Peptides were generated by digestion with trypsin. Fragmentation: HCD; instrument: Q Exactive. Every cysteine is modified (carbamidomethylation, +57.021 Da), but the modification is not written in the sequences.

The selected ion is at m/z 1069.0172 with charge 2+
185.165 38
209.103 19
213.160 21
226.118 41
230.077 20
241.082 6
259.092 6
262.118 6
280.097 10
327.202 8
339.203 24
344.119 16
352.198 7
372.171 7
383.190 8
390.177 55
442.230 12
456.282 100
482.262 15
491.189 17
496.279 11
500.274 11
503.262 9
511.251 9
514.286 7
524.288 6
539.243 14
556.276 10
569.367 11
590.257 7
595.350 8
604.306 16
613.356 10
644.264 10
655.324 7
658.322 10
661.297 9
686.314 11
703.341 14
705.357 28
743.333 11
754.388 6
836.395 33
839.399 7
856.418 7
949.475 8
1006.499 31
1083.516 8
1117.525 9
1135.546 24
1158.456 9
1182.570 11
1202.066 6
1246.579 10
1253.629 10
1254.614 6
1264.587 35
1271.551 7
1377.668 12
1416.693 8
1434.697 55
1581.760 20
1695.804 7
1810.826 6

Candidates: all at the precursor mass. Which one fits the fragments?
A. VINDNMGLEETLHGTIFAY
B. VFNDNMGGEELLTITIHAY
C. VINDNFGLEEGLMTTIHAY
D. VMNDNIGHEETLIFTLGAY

Answer: C
Number of matched b and y ions: 7 for A, 4 for B, 19 for C and 0 for D.

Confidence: 99%
Annotated peaks:
- 185.165: a2
- 209.103: int HA
- 213.160: b2
- 230.077: int ND
- 241.082: int EE-H2O
- 259.092: int EE
- 262.118: int NF
- 327.202: b3
- 344.119: int NDN
- 352.198: int TIH
- 390.177: y3
- 442.230: b4
- 491.189: int NDNF
- 503.262: y4
- 539.243: b5-NH3
- 556.276: b5
- 604.306: y5
- 686.314: b6-NH3
- 703.341: b6
- 705.357: y6
- 743.333: b7-NH3
- 836.395: y7
- 839.399: y15-H2O 2+
- 856.418: b8-NH3
- 949.475: y8
- 1006.499: y9
- 1117.525: y10-H2O
- 1135.546: y10
- 1246.579: y11-H2O
- 1264.587: y11
- 1377.668: y12
- 1416.693: y13-H2O
- 1434.697: y13
- 1581.760: y14
- 1695.804: y15
- 1810.826: y16